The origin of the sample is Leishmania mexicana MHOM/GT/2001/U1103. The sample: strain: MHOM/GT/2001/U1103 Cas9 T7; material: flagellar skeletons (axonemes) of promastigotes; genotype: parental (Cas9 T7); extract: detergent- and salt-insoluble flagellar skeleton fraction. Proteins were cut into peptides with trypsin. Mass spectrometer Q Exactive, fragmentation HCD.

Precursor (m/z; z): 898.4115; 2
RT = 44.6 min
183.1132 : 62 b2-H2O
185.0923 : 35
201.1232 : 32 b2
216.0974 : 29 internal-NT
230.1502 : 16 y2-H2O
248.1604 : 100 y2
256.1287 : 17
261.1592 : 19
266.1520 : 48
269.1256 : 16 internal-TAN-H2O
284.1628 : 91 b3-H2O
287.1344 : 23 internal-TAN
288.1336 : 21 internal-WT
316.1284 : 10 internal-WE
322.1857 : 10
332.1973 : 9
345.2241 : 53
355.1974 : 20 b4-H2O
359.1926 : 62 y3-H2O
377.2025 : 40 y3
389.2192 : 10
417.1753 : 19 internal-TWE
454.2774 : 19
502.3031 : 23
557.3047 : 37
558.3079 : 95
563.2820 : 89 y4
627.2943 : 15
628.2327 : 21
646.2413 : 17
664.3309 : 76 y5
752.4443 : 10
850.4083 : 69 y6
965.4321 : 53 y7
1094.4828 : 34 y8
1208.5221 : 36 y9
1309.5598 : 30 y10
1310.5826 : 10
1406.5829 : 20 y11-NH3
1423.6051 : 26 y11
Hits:
1) VTTANTNEDWTWETK	secure
Calculated mass: 1794.8061 Da
Mass error: +1.3 ppm
Matched intensity: 68%
From protein: ABC transporter protein (LMXM_03_0160, E9AJQ1)
Position in protein: 134-148
Organism: Leishmania mexicana
Observed mass: 1794.808 Da